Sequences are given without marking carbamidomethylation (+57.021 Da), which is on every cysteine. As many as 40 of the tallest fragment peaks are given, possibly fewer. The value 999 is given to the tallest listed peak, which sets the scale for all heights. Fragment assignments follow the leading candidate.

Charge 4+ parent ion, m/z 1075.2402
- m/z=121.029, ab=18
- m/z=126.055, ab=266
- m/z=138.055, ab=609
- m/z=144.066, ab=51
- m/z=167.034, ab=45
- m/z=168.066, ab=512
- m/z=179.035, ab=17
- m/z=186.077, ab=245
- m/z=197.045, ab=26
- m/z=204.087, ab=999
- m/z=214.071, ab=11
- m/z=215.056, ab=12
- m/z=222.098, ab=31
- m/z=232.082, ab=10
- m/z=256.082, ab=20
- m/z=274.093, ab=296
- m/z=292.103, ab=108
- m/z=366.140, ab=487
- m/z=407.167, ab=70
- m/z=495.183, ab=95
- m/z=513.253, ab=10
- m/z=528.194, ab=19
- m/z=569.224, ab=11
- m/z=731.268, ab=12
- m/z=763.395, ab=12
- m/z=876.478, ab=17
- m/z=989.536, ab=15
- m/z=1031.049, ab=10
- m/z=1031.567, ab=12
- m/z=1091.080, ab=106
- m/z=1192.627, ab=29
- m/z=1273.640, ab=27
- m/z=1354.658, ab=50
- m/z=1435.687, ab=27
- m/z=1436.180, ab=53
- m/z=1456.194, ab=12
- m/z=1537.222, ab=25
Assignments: -
Best match: unidentified

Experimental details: The biological material was derived from Homo sapiens. Sample conditions: material: articular cartilage; clinical group: normal (Collins grade 0-1); treatment: no treatment; time: 21 days culture; medium: low-glucose phenol red-free DMEM. The proteins were cleaved with trypsin. Tandem mass spectra were obtained on Q Exactive HF-X by means of HCD fragmentation.